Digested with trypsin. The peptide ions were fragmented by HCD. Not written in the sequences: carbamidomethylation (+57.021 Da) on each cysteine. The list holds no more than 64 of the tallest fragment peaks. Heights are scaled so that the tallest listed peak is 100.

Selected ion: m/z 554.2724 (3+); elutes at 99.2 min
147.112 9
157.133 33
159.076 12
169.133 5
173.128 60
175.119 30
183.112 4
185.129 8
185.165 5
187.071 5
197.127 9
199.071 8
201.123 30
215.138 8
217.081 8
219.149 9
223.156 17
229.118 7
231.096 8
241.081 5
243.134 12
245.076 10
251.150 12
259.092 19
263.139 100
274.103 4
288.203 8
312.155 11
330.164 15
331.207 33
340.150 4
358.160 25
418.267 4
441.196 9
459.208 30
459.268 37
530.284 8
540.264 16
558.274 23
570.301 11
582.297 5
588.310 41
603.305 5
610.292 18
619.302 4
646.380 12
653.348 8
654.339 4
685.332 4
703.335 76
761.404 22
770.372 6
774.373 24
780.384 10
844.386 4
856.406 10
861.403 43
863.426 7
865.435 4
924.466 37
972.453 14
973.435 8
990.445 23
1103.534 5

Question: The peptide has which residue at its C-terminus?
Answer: R, that is, arginine.

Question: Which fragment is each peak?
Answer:
175.119,y1 +R
331.207,y3 +GV
459.268,y4 +Q
588.310,y5 +E
703.335,y6 +D
774.373,y7 +A
861.403,y8 +S
990.445,y9 +E
1103.534,y10 +L
780.384,y14^2
201.123,b2 +TV
330.164,b3 +E
459.208,b4 +E
558.274,b5 +V
570.301,y5-H2O
685.332,y6-H2O
844.386,y8-NH3
183.112,b2-H2O
312.155,b3-H2O
441.196,b4-H2O
540.264,b5-H2O
653.348,b6-H2O
173.128,a2
530.284,a5
159.076,int SA
187.071,int AD
199.071,int ES-H2O
215.138,int LE-CO
217.081,int ES
229.118,int VE
231.096,int EE-CO
241.081,int EE-H2O
243.134,int LE
245.076,int DE
259.092,int EE
274.103,int SAD
340.150,int VEE-H2O
358.160,int VEE

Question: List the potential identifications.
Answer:
#1 TVEEVLESADEQGVR (99%)

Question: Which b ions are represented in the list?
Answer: b2, b3, b4 and b5.

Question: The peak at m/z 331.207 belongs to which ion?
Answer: m/z 331.207 is due to y3, that is, the last 3 residues (GVR), charge 1+.